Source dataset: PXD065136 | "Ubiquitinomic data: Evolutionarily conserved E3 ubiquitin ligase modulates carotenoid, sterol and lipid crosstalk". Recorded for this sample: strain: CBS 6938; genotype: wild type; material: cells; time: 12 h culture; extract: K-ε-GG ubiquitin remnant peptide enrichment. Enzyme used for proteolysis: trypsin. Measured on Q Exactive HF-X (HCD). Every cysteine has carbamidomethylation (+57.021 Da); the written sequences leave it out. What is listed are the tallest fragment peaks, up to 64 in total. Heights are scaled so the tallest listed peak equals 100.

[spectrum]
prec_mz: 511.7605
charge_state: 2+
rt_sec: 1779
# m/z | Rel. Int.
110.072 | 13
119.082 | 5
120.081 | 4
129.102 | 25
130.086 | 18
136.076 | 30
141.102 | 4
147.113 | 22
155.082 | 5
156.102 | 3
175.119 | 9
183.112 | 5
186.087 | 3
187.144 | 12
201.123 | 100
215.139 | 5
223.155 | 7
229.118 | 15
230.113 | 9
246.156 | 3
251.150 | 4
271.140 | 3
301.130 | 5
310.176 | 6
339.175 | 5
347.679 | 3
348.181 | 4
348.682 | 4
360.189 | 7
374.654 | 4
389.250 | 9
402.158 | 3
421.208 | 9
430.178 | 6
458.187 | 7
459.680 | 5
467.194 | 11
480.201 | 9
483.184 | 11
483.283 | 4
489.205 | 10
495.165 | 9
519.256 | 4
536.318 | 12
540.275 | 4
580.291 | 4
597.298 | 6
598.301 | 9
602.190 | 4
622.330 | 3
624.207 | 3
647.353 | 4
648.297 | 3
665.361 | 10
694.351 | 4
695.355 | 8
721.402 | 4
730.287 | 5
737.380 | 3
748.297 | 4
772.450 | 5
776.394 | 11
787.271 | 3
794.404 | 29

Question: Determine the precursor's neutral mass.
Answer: In daltons, 1021.506, from (m/z − 1.00728) × 2.

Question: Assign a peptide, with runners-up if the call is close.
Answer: DIEEFK[+114.0429]K [99%]

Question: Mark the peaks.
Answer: 120.081 -> imm(F), 129.102 -> y1-H2O, 130.086 -> y1-NH3, 147.113 -> y1, 201.123 -> a2, 229.118 -> b2, 389.250 -> y2, 519.256 -> EFK[+114.0429] internal, 536.318 -> y3, 647.353 -> y4-H2O, 648.297 -> EEFK[+114.0429] internal, 665.361 -> y4, 776.394 -> y5-H2O, 794.404 -> y5

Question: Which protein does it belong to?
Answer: Uncharacterized conserved protein (A0A0F7SS30), residues 406 to 412.